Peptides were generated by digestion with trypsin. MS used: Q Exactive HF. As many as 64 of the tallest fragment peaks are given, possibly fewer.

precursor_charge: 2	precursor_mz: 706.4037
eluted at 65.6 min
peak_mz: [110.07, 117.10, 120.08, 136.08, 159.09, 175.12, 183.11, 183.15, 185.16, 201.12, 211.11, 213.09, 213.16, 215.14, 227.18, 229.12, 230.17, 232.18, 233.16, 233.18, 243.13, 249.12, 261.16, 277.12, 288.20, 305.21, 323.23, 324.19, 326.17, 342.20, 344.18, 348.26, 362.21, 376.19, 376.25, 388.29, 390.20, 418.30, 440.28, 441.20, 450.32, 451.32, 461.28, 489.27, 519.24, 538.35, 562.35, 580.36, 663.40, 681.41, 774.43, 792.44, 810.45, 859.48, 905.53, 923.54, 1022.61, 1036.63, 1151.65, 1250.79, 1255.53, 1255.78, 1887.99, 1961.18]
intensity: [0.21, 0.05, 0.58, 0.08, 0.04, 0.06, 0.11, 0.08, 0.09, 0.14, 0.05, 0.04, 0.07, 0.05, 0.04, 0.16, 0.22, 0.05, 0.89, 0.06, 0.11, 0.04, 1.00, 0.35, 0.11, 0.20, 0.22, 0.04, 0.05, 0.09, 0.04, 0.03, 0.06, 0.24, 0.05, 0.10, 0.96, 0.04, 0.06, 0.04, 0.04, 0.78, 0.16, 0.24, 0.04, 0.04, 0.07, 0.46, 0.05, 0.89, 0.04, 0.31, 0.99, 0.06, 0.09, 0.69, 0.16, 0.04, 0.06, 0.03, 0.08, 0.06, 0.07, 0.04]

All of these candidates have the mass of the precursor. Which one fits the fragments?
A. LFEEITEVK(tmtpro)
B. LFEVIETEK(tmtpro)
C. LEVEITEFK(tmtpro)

Answer: B (LFEVIETEK(tmtpro)). Matches (b and y ions) = 6 for A, 10 for B and 3 for C.

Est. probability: 0.99
Fragment assignments: y1 451.32, y2 580.36, y3 681.41, y4 810.45, y5 923.54, y6 1022.61, y7 1151.65, b2 261.16, b3 390.20, b4 489.27, y2-H2O 562.35, y3-H2O 663.40, y4-H2O 792.44, y5-H2O 905.53, a2 233.16, a3 362.21, a4 461.28, internal-VI-CO 185.16, internal-EV-CO 201.12, internal-EV-H2O 211.11, internal-VI 213.16, internal-IE-CO 215.14, internal-EV 229.12, internal-IE 243.13, internal-FE-CO 249.12, internal-FE 277.12, internal-EVI-H2O 324.19, internal-IET-H2O 326.17, internal-EVI 342.20, internal-IET 344.18, internal-FEV 376.19, immonium F 120.08, whole tag 305.21